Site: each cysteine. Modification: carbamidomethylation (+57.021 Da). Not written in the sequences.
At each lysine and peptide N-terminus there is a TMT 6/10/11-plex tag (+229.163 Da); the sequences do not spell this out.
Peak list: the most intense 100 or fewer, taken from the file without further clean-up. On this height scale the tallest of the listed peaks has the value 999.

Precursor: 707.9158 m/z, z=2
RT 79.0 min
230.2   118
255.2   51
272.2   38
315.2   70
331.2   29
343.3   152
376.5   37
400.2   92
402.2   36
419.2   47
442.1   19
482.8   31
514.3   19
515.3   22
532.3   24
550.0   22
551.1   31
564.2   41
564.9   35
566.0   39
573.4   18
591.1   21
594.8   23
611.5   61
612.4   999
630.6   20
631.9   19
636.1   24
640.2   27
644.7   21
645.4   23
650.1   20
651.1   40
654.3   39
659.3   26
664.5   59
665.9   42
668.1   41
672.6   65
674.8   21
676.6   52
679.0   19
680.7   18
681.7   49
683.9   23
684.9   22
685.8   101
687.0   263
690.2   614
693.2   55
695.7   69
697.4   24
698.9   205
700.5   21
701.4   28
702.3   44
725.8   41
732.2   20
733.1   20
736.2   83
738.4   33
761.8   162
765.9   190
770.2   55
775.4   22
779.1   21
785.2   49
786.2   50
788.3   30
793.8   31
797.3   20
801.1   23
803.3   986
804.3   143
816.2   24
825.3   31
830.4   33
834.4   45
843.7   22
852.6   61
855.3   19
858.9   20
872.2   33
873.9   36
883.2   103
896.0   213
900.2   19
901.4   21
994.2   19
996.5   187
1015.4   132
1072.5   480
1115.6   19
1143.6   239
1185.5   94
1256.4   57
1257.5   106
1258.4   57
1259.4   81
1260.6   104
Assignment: LGPDTGLLFPR
Chance of being right: 0.99
Alternatives: none
Modifications: only the fixed ones | Formula: C63[13C]4H108N15[15N]O17 | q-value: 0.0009 | Organism: Mus musculus | Order not fixed by the main ion series: P3-D4, P10-R11
Annotation: 272.2 [y2 +PR] | 419.2 [y3 +F] | 532.3 [y4 +L] | 645.4 [y5 +L] | 702.3 [y6 +G] | 803.3 [y7 +T] | 1015.4 [y9 +PD] | 1072.5 [y10 +G] | 343.3 [b1 +L] | 400.2 [b2 +G] | 612.4 [b4 +PD] | 770.2 [b6 +TG] | 883.2 [b7 +L] | 996.5 [b8 +L] | 1143.6 [b9 +F] | 515.3 [y4-NH3] | 901.4 [y8-NH3] | 315.2 [a1] | 698.9 [p-H2O++] | 804.3 [y7 13C]

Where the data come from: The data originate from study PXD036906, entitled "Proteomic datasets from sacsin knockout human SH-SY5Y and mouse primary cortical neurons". The origin of the sample is Mus musculus. Peptides were generated by digestion with trypsin. MS/MS fragmentation: CID. Fragment masses are of low resolution, good to about 0.5 m/z.